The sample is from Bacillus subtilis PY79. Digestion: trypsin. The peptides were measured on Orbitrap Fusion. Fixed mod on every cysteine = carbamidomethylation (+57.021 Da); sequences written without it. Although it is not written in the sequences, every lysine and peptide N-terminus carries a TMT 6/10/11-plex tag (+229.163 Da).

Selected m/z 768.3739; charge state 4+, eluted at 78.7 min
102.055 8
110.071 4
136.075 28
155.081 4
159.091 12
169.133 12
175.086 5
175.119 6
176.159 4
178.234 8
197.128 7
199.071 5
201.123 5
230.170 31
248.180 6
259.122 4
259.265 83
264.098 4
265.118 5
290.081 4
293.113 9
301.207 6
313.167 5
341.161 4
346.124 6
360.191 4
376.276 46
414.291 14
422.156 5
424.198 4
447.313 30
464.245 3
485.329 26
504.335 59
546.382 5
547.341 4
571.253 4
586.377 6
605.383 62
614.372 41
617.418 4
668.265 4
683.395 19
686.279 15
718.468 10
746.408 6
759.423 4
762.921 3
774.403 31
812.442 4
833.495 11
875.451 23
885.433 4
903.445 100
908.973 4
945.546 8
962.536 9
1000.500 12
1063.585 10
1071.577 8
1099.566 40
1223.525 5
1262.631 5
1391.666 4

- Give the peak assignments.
  376.276 y1 +K
447.313 y2 +A
504.335 y3 +G
605.383 y4 +T
718.468 y5 +I
833.495 y6 +D
962.536 y7 +E
1063.585 y8 +T
301.207 b1 +A
414.291 b2 +L
485.329 b3 +A
614.372 b4 +E
774.403 b5 +C
903.445 b6 +E
1000.500 b7 +P
1099.566 b8 +V
1262.631 b9 +Y
1391.666 b10 +E
885.433 b6-H2O
586.377 a4
746.408 a5
875.451 a6
1071.577 a8
155.081 int PG
169.133 int PV-CO
197.128 int PV
265.118 int YE-CO
290.081 int EC
293.113 int YE
341.161 int PGW
346.124 int TED
360.191 int PVY
422.156 int YEE
571.253 int PGWTE
686.279 int PGWTED
102.055 imm E
136.075 imm Y
159.091 imm W
230.170 intact tag

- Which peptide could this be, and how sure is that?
  ALAECEPVYEEM[+15.9949]PGWTEDITGAK
Estimated confidence: high, 98%
Runners-up: none found

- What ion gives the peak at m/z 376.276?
  At m/z 376.276: y1, corresponding to the last residue (K), charge 1+.

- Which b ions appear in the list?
  b1, b2, b3, b4, b5, b6, b7, b8, b9 and b10.

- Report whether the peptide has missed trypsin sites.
  Zero.